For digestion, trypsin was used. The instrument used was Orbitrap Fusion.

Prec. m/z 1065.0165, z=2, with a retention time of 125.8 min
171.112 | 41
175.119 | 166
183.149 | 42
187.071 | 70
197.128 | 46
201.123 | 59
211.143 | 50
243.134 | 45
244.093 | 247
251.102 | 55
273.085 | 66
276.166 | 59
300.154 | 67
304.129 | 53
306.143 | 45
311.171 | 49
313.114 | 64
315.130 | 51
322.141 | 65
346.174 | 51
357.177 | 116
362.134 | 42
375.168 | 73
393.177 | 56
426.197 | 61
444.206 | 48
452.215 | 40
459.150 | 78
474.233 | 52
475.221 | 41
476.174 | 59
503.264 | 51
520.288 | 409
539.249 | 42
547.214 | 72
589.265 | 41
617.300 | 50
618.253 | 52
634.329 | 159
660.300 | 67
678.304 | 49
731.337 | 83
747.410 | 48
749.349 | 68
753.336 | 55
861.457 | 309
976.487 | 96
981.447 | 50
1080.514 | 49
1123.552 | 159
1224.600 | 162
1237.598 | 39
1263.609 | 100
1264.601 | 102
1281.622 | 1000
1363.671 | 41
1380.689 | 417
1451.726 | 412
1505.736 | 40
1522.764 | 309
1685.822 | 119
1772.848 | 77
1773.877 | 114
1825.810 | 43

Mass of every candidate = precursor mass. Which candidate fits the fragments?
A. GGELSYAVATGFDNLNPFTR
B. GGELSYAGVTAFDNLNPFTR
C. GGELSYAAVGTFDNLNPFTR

(C)
Tally of matched b and y ions: 17 for A, 16 for B and 20 for C.

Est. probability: 99%
Fragment annotation:
y1	175.119
y2	276.166
y4	520.288
y5	634.329
y6	747.410
y7	861.457
y8	976.487
y9	1123.552
y10	1224.600
y11	1281.622
y12	1380.689
y13	1451.726
y14	1522.764
y15	1685.822
y16	1772.848
b3	244.093
b4	357.177
b5	444.206
b7	678.304
b8	749.349
y4-NH3	503.264
y5-NH3	617.300
y11-H2O	1263.609
y11-NH3	1264.601
y12-NH3	1363.671
y14-NH3	1505.736
b5-H2O	426.197
b6-H2O	589.265
b7-H2O	660.300
b8-H2O	731.337
int(AV)	171.112
int(GE)	187.071
int(LS)	201.123
int(EL)	243.134
int(SY)	251.102
int(GEL)	300.154
int(SYA-H2O)	304.129
int(YAA)	306.143
int(SYA)	322.141
int(PFT)	346.174
int(SYAA)	393.177